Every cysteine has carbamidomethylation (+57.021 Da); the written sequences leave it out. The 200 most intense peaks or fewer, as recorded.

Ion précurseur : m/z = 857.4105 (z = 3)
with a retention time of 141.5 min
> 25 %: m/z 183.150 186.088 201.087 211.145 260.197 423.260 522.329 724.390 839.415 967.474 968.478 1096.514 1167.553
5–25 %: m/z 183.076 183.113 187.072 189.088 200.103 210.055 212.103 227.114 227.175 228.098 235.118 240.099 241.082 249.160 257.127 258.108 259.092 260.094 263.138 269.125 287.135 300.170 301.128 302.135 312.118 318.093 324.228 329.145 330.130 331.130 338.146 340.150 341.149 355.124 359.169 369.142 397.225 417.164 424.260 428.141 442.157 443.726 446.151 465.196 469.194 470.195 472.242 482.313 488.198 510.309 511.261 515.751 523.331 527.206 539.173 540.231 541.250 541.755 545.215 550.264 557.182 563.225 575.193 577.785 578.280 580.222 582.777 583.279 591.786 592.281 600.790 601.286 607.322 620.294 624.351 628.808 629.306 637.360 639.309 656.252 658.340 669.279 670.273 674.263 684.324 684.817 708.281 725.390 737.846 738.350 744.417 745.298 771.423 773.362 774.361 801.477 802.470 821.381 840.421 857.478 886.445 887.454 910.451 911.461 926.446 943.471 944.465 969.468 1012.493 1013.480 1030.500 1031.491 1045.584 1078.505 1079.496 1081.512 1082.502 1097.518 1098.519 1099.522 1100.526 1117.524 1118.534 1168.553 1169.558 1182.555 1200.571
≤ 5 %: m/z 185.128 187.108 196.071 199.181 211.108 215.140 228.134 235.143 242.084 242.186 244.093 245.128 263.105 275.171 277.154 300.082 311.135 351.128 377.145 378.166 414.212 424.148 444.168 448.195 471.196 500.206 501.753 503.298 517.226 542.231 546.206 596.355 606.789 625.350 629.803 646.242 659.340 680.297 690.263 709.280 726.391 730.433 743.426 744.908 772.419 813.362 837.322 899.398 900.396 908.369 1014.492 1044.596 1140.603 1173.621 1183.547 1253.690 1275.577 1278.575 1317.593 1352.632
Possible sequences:
- LPIWNFDGSSTGQAEGADSDVYLK (very high)
Modified residues: none
Calculated mass: 2569.1973 Da
Explained intensity: 62%
Bond coverage: 20 of 23
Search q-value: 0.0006
Protein: Glutamine synthetase (gln-3, Q9U307)
Protein's organism: Caenorhabditis elegans
Labelled peaks:
ion	m/z
int AE-H2O	183.076
a2	183.150
int GQ	186.088
int EG	187.072
int ST	189.088
int QA	200.103
int AE	201.087
b2	211.145
int VY-CO	235.143
int AEG-H2O	240.099
y2-H2O	242.186
int GAD	244.093
int YL-CO	249.160
int GQA	257.127
int AEG	258.108
y2	260.197
int FD	263.105
int VY	263.138
int TGQ-H2O	269.125
int YL	277.154
int TGQ	287.135
int DSD-H2O	300.082
int IW	300.170
int WN	301.128
int SDV	302.135
int QAE-H2O	311.135
int DSD	318.093
b3	324.228
int QAE	329.145
int NFD	377.145
int DVY	378.166
int PIW	397.225
int IWN	414.212
int DSDV	417.164
y3	423.260
y3 13C	424.260
int SDVY	465.196
a4	482.313
b4	510.309
y4	522.329
y4 13C	523.331
int WNFD	563.225
a5	596.355
b5-NH3	607.322
b5	624.351
b5 13C	625.350
y5	637.360
y12-H2O++	639.309
int PIWNF	658.340
int PIWNF 13C	659.340
y6	724.390
y6 13C	725.390
y6 13C2	726.391
a6	743.426
b6	771.423
b6 13C	772.419
int PIWNFD	773.362
int PIWNFD 13C	774.361
y7	839.415
y7 13C	840.421
b7	886.445
b7 13C	887.454
y8	910.451
y8 13C	911.461
b8-NH3	926.446
b8	943.471
y9	967.474
y9 13C	968.478
b9-H2O	1012.493
b9-NH3	1013.480
b9-NH3 13C	1014.492
b9	1030.500
y10-H2O	1078.505
y10	1096.514
y10 13C	1097.518
y10 13C2	1098.519
b10-H2O	1099.522
b10-H2O 13C	1100.526
b10	1117.524
b10 13C	1118.534
y11	1167.553
y11 13C	1168.553
y11 13C2	1169.558
b11-H2O	1200.571
y12-NH3	1278.575
y13	1352.632

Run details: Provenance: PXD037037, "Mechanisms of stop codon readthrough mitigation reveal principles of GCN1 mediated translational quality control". Species listed for the study: Caenorhabditis elegans and Homo sapiens. Peptides were generated by digestion with trypsin. Precursors were fragmented using HCD; instrument: Q Exactive HF.